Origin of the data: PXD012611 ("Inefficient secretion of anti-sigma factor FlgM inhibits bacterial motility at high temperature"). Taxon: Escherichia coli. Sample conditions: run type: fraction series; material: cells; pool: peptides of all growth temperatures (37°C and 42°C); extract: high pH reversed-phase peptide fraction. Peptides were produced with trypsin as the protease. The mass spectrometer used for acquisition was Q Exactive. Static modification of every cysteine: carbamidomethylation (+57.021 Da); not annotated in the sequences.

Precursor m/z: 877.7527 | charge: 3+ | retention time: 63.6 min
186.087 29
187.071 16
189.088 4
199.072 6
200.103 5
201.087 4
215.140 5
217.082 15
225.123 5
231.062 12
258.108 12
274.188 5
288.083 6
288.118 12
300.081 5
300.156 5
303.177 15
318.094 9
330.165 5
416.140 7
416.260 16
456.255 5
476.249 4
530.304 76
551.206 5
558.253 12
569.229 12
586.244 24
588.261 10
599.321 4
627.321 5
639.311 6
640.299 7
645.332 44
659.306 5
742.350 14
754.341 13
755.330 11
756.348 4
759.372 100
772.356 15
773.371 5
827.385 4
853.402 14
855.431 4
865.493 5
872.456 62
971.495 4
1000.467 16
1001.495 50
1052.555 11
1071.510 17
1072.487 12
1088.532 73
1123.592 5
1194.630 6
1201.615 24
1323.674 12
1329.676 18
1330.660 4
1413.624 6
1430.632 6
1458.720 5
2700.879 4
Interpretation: NAN[Deamidated]DGISVAQTTEGALSEINN[Deamidated]NLQR
Match probability: 0.50
Next best: N[Deamidated]ANDGISVAQTTEGALSEINN[Deamidated]NLQR (0.40)
The doubt is over which residue is modified.
Protein: Flagellin (fliC, P04949) | Protein positions: 67-91 | Taxon: Escherichia coli | Measured neutral mass: 2630.236 Da
Ion assignments (best match):
186.087 29 b2
187.071 16 int. AN[Deamidated]
189.088 4 int. SE-28
199.072 6 int. SE-18
200.103 5 int. AQ
201.087 4 n/a
215.140 5 n/a
217.082 15 int. SE
225.123 5 n/a
231.062 12 int. N[Deamidated]D
258.108 12 int. EGA
274.188 5 n/a
288.083 6 int. N[Deamidated]DG
288.118 12 int. TEG
300.081 5 n/a
300.156 5 n/a
303.177 15 y2
318.094 9 n/a
330.165 5 int. LSE
416.140 7 b4
416.260 16 y3
456.255 5 n/a
476.249 4 n/a
530.304 76 y4
551.206 5 n/a
558.253 12 a6
569.229 12 n/a
586.244 24 b6
588.261 10 n/a
599.321 4 n/a
627.321 5 n/a
639.311 6 n/a
640.299 7 n/a
645.332 44 y5
659.306 5 n/a
742.350 14 y6-17
754.341 13 b8-18
755.330 11 n/a
756.348 4 n/a
759.372 100 y6
772.356 15 n/a
773.371 5 n/a
827.385 4 n/a
853.402 14 n/a
855.431 4 y7-17
865.493 5 n/a
872.456 62 y7
971.495 4 n/a
1000.467 16 n/a
1001.495 50 y8
1052.555 11 n/a
1071.510 17 y9-17
1072.487 12 b11
1088.532 73 y9
1123.592 5 n/a
1194.630 6 n/a
1201.615 24 y10
1323.674 12 n/a
1329.676 18 y12
1330.660 4 n/a
1413.624 6 b15-17
1430.632 6 b15
1458.720 5 y13
2700.879 4 n/a